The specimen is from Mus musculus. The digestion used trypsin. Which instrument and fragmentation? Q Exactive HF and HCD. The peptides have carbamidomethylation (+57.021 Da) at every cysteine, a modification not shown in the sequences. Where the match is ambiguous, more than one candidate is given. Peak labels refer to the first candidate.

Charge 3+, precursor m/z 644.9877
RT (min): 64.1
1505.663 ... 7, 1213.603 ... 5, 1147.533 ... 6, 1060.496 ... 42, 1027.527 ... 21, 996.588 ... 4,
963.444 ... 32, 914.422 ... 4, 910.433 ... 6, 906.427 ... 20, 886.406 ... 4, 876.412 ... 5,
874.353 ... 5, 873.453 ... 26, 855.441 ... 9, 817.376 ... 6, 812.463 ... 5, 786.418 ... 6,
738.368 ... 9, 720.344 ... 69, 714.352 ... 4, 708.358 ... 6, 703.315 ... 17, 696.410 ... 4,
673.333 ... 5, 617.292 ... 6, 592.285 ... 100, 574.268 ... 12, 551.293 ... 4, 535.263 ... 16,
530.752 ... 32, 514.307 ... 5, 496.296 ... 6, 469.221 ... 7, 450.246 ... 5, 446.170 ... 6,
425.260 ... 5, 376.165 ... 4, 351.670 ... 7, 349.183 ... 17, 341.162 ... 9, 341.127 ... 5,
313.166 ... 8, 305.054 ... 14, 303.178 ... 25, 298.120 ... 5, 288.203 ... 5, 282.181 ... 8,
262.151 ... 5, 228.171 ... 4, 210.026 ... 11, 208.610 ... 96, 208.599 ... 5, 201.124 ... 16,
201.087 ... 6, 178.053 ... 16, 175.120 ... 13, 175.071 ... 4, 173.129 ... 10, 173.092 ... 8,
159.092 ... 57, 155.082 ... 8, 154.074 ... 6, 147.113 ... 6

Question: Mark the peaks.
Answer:
155.082 int PG
159.092 W immonium
173.129 a2
175.071 int SS
175.120 y1
201.124 b2
228.171 int VK
262.151 y2
282.181 b3-H2O
341.162 int PGW
349.183 y3
351.670 y6-H2O^2
446.170 int PTCS
469.221 int PGWQ
530.752 y9^2
535.263 y4
574.268 y10^2
592.285 y5
703.315 y6-NH3
720.344 y6
786.418 b7
817.376 y14^2
855.441 b8-H2O
873.453 b8
906.427 y7
910.433 y16^2
963.444 y8
1027.527 b10
1060.496 y9
1147.533 y10
1213.603 b11
1505.663 y13

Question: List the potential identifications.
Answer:
1. ISVKPTCSPGWQGWSSR - confident, 99%